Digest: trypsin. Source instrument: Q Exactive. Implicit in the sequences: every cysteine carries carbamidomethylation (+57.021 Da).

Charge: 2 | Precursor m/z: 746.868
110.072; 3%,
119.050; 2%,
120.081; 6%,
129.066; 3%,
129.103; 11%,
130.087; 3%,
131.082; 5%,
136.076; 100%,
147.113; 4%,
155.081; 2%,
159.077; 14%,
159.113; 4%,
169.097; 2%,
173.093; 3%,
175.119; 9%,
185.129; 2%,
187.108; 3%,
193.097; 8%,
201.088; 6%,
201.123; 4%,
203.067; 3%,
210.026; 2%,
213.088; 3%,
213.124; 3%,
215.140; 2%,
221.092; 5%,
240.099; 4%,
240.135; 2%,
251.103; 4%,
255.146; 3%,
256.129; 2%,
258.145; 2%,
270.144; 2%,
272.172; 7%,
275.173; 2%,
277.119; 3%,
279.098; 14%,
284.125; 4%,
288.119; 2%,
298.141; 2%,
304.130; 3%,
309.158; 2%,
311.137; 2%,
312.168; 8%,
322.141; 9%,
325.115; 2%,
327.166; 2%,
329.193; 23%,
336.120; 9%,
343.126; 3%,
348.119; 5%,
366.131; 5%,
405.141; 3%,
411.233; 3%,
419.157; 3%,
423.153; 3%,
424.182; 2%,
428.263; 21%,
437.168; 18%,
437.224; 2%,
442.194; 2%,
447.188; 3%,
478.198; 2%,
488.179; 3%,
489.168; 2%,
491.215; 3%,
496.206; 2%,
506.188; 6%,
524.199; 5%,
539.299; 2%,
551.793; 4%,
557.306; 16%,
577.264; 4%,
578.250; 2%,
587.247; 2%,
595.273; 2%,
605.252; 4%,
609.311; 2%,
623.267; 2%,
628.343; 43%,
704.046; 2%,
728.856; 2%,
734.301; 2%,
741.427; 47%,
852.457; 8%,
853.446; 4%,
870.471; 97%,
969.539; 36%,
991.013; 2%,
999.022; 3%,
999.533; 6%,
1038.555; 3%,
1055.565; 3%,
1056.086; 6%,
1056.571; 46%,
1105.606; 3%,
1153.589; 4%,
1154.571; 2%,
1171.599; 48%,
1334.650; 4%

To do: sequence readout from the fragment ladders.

The neutral mass is 1491.721 Da for the 2+ precursor at m/z 746.868.

y ladder, read from the C-terminal end, beginning with water plus a proton (19.018):
y1 175.119: +156.101 = R
y2 272.172: +97.053 = P
y3 329.193: +57.021 = G
y4 428.263: +99.070 = V
y5 557.306: +129.043 = E
y6 628.343: +71.037 = A
y7 741.427: +113.084 = L/I
y8 870.471: +129.044 = E
y9 969.539: +99.068 = V
y10 1056.571: +87.032 = S
y11 1171.599: +115.028 = D
y12 1334.650: +163.051 = Y
MH+ minus the last y ion: 158.08 = a gap, perhaps A + S, or G + T

For the b series, read from the N-terminus and start from a proton (1.007):
b2 159.077: +158.070 = a gap, perhaps A + S, or G + T
b3 322.141: +163.064 = Y
b4 437.168: +115.027 = D
b5 524.199: +87.031 = S
b6 623.267: +99.068 = V

So far the sequence reads <gap 158.070>YDSVELAEVGPR, with masses in place of the unread parts. L = Leu or Ile.

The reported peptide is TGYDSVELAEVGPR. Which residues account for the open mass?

- TG: calculated 158.069, observed 158.070
The whole peptide comes to 1491.721 Da, against 1491.721 measured.

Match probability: 0.99
Peaks accounted for:
y1	175.12
y2	272.17
y3	329.19
y4	428.26
y5	557.31
y6	628.34
y7	741.43
y8	870.47
y9	969.54
y10	1056.57
y11	1171.60
y12	1334.65
b2	159.08
b3	322.14
b4	437.17
b5	524.20
b6	623.27
y2-NH3	255.15
y3-NH3	312.17
y4-NH3	411.23
y5-H2O	539.30
y8-H2O	852.46
y8-NH3	853.45
y10-H2O	1038.56
y11-H2O	1153.59
y11-NH3	1154.57
b3-H2O	304.13
b4-H2O	419.16
b5-H2O	506.19
b6-H2O	605.25
b7-H2O	734.30
a2	131.08
a5	496.21
a6	595.27
int. GP	155.08
int. SV-CO	159.11
int. SV-H2O	169.10
int. AE-CO	173.09
int. LA	185.13
int. SV	187.11
int. GY-CO	193.10
int. AE	201.09
int. DS	203.07
int. GY	221.09
int. YD-CO	251.10
int. YD	279.10
int. GYD	336.12
int. YDS-H2O	348.12
int. YDS	366.13
int. GYDS	423.15
Imm-Y	136.08